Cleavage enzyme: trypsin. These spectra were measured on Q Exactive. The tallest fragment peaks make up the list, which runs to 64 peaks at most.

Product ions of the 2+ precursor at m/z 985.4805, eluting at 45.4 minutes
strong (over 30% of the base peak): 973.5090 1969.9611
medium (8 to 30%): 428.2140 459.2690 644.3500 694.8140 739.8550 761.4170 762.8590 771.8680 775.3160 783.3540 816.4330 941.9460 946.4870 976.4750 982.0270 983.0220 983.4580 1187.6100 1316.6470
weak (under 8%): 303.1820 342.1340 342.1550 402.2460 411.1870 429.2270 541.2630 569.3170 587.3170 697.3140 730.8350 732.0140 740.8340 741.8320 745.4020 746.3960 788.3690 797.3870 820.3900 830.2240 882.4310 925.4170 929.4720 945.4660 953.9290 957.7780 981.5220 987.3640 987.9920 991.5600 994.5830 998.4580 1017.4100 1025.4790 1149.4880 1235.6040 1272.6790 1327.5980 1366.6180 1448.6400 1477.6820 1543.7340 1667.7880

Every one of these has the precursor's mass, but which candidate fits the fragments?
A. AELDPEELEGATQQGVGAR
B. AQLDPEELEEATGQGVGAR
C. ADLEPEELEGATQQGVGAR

Option B.

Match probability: 99%
Labelled peaks:
1969.9611 → parent
783.3540 → b7
771.8680 → y15^2+
459.2690 → y5
644.3500 → y7
1316.6470 → y13
816.4330 → y9
762.8590 → y15-H2O^2+
1187.6100 → y12
976.4750 → parent-H2O^2+
428.2140 → b4
303.1820 → y3
945.4660 → y10
745.4020 → y8
411.1870 → b4-NH3
820.3900 → y16-H2O^2+
402.2460 → y4
1366.6180 → b13-NH3
1667.7880 → b16
1025.4790 → b9